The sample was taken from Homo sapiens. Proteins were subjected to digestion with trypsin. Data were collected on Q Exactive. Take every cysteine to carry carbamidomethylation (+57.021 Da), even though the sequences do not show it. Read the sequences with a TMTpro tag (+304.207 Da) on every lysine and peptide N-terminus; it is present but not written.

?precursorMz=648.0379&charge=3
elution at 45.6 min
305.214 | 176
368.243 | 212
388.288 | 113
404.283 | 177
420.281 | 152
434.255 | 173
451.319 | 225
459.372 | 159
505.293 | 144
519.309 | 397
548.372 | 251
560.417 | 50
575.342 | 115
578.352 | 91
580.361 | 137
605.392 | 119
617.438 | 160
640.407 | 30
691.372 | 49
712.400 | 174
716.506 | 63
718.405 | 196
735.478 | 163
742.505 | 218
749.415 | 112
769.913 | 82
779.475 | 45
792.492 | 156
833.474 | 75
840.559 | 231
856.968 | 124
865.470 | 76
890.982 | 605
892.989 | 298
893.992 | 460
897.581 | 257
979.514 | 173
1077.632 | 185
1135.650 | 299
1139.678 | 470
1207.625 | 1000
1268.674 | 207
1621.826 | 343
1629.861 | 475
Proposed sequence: VDAQFGGIDQRK
Posterior probability: 0.99
Formula: C73[13C]14H142N20[15N]4O25
Cleavages seen: 7 of 11
Protein's organism: Homo sapiens
Identified fragments: tag ion 305.214 | y3(2+) 368.243 | b1 404.283 | y1 451.319 | b2 519.309 | y10(2+) 712.400 | b4 718.405 | y3 735.478 | y11(2+) 769.913 | y4-NH3 833.474 | b5 865.470 | b7 979.514 | y7 1077.632 | b9 1207.625